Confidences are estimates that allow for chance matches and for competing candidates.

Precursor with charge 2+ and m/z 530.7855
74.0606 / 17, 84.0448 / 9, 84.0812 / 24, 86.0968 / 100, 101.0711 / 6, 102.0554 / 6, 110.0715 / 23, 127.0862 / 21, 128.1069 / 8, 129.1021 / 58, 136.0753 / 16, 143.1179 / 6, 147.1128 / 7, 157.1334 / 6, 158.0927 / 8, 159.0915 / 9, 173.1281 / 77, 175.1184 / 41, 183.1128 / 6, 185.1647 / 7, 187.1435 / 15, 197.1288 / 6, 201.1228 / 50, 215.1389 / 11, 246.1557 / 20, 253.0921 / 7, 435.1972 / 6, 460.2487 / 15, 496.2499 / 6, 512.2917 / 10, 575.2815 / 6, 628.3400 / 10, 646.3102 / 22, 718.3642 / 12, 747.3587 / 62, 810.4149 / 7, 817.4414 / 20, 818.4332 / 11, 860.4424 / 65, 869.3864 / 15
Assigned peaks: y1 +R = 175.1184 | y4 +EGV = 460.2487 | y5 +D = 575.2815 | y6 +A = 646.3102 | y7 +T = 747.3587 | y8 +I = 860.4424 | b2 +TV = 201.1228 | y1-NH3 = 158.0927 | b2-H2O = 183.1128 | a1 = 74.0606 | a2 = 173.1281 | int IT-CO = 187.1435 | int IT-H2O = 197.1288 | int IT = 215.1389 | immonium E-H2O = 84.0448 | immonium L/I = 86.0968 | immonium E = 102.0554
Peptide call: TVITADEGVR
Chance of being right: 0.99
Chemical formula: C44H77N13O17
Calculated mass: 1059.5560 Da
Protein match: Acetyl-coenzyme A synthetase 2 (acsA2, Q9HV66)
Position in protein: 181-190
Species: Pseudomonas aeruginosa
Precursor neutral mass: 1059.556 Da
Residues whose order the peaks leave open: T1-V2, E7-V9

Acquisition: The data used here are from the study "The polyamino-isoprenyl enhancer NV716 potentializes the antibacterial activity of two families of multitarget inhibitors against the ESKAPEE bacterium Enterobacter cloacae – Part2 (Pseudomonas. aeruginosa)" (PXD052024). Source species: Pseudomonas aeruginosa BWHPSA046. Sample conditions: strain: PAO1; material: total cell lysate; extract: streptavidin enrichment of desthiobiotin-clicked proteins. The digestion used trypsin. Instrument used: Q Exactive Plus. These are deconvoluted peaks, so an ion of higher charge, the precursor included, can appear at its 1+ m/z.